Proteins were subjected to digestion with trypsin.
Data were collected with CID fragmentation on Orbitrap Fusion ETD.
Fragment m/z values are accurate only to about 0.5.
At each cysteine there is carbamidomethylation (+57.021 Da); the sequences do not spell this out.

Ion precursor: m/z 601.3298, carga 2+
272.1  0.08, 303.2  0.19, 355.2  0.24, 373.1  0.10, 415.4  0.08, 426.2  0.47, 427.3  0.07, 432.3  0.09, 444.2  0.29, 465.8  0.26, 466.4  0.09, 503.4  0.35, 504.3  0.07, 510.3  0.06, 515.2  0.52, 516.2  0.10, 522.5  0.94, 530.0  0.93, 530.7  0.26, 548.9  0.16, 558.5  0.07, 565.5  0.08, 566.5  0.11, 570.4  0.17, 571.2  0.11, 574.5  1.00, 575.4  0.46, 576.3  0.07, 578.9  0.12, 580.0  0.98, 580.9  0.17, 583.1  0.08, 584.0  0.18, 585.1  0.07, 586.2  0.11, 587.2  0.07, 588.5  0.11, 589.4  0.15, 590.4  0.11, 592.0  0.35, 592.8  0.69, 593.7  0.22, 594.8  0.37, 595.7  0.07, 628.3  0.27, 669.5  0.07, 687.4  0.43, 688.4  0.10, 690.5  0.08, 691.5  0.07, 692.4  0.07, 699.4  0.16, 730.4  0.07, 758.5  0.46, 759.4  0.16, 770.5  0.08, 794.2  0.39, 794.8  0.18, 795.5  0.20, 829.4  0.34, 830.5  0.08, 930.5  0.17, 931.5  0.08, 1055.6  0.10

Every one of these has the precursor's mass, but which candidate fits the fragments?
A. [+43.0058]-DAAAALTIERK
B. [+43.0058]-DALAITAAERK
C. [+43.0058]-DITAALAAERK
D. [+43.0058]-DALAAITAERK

[+43.0058]-DITAALAAERK, option C. How many b and y ions match? 8 for A, 9 for B, 19 for C and 7 for D.

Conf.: probable
Peak annotations:
  574.5 y5
  522.5 y10(2+)
  592.8 precursor-H2O(2+)
  515.2 b5
  426.2 b4-H2O
  758.5 y7
  575.4 y5 M+1
  687.4 y6
  503.4 y4
  829.4 y8
  444.2 b4
  628.3 b6
  465.8 y9(2+)
  355.2 b3-H2O
  303.2 y2
  930.5 y9
  699.4 b7
  759.4 y7 M+1
  516.2 b5 M+1
  373.1 b3
  688.4 y6 M+1
  1055.6 b10
  432.3 y3
  931.5 y9 M+1
  272.1 b2
  770.5 b8
  830.5 y8 M+1
  504.3 y4 M+1
  427.3 b4-H2O M+1
  669.5 y6-H2O